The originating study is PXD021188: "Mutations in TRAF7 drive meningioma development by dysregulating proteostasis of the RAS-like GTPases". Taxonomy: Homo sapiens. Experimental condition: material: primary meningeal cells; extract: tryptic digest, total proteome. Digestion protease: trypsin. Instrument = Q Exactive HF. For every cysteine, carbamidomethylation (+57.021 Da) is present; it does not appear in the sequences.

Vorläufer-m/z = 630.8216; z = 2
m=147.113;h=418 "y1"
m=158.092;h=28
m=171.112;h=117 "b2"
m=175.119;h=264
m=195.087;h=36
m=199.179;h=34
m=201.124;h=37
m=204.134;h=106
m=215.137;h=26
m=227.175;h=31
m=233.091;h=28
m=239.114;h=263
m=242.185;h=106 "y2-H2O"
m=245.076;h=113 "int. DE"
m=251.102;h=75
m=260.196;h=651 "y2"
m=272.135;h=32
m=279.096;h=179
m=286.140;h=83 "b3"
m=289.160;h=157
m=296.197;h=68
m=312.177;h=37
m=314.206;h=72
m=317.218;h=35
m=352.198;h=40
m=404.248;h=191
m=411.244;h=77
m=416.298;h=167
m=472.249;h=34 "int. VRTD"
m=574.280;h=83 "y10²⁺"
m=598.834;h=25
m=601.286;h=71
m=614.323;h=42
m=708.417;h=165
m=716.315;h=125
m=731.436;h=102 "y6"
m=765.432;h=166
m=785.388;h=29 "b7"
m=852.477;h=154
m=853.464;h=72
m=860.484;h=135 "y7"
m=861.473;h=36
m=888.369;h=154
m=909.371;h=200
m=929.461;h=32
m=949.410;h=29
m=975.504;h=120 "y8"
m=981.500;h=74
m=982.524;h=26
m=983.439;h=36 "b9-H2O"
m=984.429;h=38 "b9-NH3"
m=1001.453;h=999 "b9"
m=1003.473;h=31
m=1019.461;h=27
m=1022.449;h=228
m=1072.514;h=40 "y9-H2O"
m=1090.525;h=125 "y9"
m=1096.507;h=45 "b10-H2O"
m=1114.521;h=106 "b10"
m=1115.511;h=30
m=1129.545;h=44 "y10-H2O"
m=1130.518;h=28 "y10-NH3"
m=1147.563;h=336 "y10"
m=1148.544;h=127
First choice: LGDDEVRTDLK, very strong
Mods: none
Calculated monoisotopic mass: 1259.6357 Da
Precursor mass error: -5.6 ppm
Matched intensity: 50%
Protein match: Caprin-1 (CAPRIN1, Q14444)
Organism: Homo sapiens
Measured neutral mass: 1259.629 Da